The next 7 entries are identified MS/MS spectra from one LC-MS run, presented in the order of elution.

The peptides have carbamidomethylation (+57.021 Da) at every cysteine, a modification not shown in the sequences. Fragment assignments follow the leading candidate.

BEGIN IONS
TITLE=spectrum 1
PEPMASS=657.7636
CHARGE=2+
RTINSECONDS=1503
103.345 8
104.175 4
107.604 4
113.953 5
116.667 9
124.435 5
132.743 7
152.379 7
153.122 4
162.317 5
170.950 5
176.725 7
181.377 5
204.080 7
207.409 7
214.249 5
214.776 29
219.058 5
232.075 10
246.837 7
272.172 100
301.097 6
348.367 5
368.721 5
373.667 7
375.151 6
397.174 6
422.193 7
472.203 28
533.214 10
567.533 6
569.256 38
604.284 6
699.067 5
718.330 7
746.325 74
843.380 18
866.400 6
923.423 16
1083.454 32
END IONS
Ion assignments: 204.080: a2, 232.075: b2, 272.172: y2, 866.400: y7, 923.423: y8, 1083.454: y9
Best hit: ACCGSTQYDPR
Estimated confidence: high, 90%
Modified residues: only the fixed ones; Theoretical neutral mass: 1313.5129 Da; Order taken from the database: A1-C2, S5-D9, P10-R11

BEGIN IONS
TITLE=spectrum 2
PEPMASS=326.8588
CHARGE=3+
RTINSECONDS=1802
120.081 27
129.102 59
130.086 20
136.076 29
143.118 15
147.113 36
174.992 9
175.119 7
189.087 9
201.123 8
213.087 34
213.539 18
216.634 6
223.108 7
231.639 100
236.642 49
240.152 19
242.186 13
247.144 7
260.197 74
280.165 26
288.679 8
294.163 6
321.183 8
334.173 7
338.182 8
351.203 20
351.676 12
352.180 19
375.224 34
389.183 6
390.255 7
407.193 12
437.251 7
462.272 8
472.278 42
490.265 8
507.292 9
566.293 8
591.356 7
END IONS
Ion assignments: 129.102: b2 2+, 130.086: y1-NH3, 136.076: Y immonium, 147.113: y1, 213.087: internal PD, 236.642: y4 2+, 242.186: y2-H2O, 260.197: y2, 294.163: b5-NH3 2+, 321.183: precursor-NH3 3+, 351.676: b6-NH3 2+, 375.224: y3, 472.278: y4, 490.265: b4-NH3, 507.292: b4
Best hit: KKSYPDLK
Estimated confidence: very high, 99%
Modified residues: none; Theoretical neutral mass: 977.5546 Da; Order taken from the database: S3-Y4

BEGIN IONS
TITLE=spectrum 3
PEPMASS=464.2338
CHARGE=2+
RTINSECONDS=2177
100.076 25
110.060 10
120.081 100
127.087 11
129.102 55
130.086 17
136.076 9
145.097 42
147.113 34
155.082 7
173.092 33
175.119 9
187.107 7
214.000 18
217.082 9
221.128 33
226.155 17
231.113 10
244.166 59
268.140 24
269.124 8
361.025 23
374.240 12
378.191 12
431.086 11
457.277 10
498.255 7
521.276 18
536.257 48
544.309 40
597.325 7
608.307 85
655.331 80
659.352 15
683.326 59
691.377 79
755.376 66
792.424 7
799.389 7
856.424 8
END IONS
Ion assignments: 120.081: F immonium, 129.102: y1-H2O, 130.086: y1-NH3, 145.097: a2, 147.113: y1, 155.082: b2-H2O, 173.092: b2, 374.240: y4, 378.191: y7 2+, 457.277: y5-CH4SO, 521.276: y5, 544.309: y6-CH4SO, 608.307: y6, 691.377: y7-CH4SO, 755.376: y7, 792.424: y8-CH4SO, 856.424: y8
Best hit: ATFSM[+15.9949]GGIK
Estimated confidence: very high, 99%
Modified residues: oxidation on M5; Theoretical neutral mass: 926.4532 Da; Order taken from the database: G6-I8

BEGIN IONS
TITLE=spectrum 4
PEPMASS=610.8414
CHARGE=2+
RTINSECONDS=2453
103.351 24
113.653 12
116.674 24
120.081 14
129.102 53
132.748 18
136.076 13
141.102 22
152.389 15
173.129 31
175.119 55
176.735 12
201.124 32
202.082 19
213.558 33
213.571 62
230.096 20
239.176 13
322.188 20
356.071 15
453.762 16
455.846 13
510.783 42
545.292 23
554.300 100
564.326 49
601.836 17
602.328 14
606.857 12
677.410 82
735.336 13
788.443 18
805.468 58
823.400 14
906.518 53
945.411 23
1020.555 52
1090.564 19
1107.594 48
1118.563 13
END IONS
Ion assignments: 120.081: F immonium, 173.129: a2, 175.119: y1, 201.124: b2, 202.082: internal SN, 322.188: y2, 453.762: y7 2+, 510.783: y8 2+, 545.292: y9-H2O 2+, 554.300: y9 2+, 564.326: y4, 601.836: precursor-H2O 2+, 602.328: precursor-NH3 2+, 677.410: y5, 788.443: y6-NH3, 805.468: y6, 906.518: y7, 1020.555: y8, 1090.564: y9-NH3, 1107.594: y9
Best hit: ISNTQLNKFR
Estimated confidence: very high, 99%
Modified residues: none; Theoretical neutral mass: 1219.6673 Da; Order taken from the database: N7-K8

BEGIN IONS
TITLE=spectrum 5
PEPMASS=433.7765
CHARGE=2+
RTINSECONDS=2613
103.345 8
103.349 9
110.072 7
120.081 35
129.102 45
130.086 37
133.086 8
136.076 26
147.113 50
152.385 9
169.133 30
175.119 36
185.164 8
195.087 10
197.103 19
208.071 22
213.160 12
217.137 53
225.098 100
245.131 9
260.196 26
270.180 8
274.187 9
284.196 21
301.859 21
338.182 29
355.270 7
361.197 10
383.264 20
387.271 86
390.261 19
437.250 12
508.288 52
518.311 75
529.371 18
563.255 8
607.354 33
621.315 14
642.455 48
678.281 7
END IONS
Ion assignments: 110.072: H immonium, 129.102: y1-H2O, 130.086: y1-NH3, 147.113: y1, 185.164: internal LV-CO, 197.103: a2, 213.160: internal LV, 225.098: b2, 260.196: y2, 270.180: internal VAV, 284.196: internal LVA, 338.182: b3, 383.264: internal LVAV, 390.261: y7 2+, 437.250: b4, 508.288: b5, 529.371: y5, 607.354: b6, 642.455: y6
Best hit: SHLVAVIK
Estimated confidence: very high, 99%
Modified residues: none; Theoretical neutral mass: 865.5385 Da; Order taken from the database: none

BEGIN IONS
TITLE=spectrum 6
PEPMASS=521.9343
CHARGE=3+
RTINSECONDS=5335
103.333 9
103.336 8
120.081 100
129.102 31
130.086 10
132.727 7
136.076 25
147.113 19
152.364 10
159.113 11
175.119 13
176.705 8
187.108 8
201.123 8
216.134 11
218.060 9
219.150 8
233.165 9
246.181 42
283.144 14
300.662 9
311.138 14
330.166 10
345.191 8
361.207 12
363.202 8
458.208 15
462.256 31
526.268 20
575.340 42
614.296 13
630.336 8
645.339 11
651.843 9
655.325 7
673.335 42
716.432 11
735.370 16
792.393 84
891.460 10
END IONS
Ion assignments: 120.081: F immonium, 129.102: y1-H2O, 130.086: y1-NH3, 136.076: Y immonium, 147.113: y1, 216.134: b2, 218.060: internal GC, 246.181: y2, 283.144: internal FY-CO, 311.138: internal FY, 330.166: internal LTD, 345.191: b3-H2O, 361.207: y3, 363.202: b3, 458.208: internal FYF, 462.256: y4, 526.268: b4, 575.340: y5, 645.339: a5, 655.325: b5-H2O, 673.335: b5, 735.370: y6, 792.393: y7, 891.460: y8
Best hit: SKFYFVGCLTDVK
Estimated confidence: very high, 99%
Modified residues: only the fixed ones; Theoretical neutral mass: 1562.7803 Da; Order taken from the database: S1-K2

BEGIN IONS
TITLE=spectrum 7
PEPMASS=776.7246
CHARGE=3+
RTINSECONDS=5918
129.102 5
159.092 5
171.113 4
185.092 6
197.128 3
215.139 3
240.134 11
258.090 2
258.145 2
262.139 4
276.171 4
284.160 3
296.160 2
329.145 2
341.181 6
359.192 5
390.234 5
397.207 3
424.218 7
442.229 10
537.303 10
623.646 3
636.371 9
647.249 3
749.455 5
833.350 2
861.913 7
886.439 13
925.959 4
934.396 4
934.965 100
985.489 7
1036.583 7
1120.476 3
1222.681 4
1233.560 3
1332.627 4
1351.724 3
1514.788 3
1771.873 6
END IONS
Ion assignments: 129.102: y1-H2O, 159.092: W immonium, 197.128: internal LT-H2O, 215.139: internal LT, 240.134: b3-H2O, 258.090: internal PC, 258.145: b3, 262.139: y2, 276.171: internal FK, 296.160: internal TPP, 341.181: b4-H2O, 359.192: b4, 390.234: y3, 397.207: internal TTPP, 442.229: b5-H2O, 537.303: y4, 636.371: y5, 647.249: internal PPCYE, 749.455: y6, 886.439: y14 2+, 925.959: y15-H2O 2+, 934.965: y15 2+, 985.489: y16 2+, 1036.583: y8, 1222.681: y10, 1351.724: y11, 1514.788: y12, 1771.873: y14
Best hit: GSLTTPPCYESVTWIVFKDK
Estimated confidence: very high, 99%
Modified residues: only the fixed ones; Theoretical neutral mass: 2327.1508 Da; Order taken from the database: G1-L3, P7-C8, S11-V12, T13-W14, D19-K20

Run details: The biological source of the sample is Stylophora pistillata. Conditions of this sample: material: skeleton (cleaned skeletal powder); treatment: BS3 cross-linking; extract: EDTA-soluble skeletal organic matrix. The digest was prepared with trypsin. What were the spectra measured on? Q Exactive HF.